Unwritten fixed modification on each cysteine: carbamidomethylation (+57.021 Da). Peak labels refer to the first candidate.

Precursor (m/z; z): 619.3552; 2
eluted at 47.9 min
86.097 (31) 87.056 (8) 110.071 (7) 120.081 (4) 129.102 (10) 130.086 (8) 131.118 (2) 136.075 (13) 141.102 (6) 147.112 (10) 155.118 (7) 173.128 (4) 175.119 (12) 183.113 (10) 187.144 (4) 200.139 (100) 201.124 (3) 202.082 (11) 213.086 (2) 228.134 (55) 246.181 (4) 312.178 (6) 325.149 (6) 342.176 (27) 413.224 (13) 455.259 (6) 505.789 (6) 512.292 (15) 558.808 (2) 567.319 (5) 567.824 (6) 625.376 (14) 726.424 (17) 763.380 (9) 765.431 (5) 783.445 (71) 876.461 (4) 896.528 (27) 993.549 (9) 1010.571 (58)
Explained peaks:
y1 175.119
y2 312.178
y3 413.224
y5 625.376
y7 783.445
y8 896.528
y9 1010.571
y9^2 505.789
b2 228.134
b3 342.176
b4 455.259
y7-18 765.431
y9-17 993.549
b3-17 325.149
a1 87.056
a2 200.139
int. VT-28 173.128
int. VT-18 183.113
int. VT 201.124
immonium L/I 86.097
immonium H 110.071
Suggested sequence: NINLGTIVTHR (prob. 99%)
PTMs: none | Explained intensity: 77% | Bonds covered: 7 of 10 | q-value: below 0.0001 | Neutral mass: 1236.696 Da | Order not fixed by the main ion series: N1-I2, G5-T6, I7-V8

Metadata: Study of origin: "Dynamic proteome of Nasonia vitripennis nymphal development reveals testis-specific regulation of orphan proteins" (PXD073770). Species: Nasonia vitripennis. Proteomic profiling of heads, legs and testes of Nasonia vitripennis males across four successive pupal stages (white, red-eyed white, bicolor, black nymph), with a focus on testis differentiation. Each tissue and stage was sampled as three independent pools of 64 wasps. Digestion enzyme: trypsin. Note that the instrument was Q Exactive HF.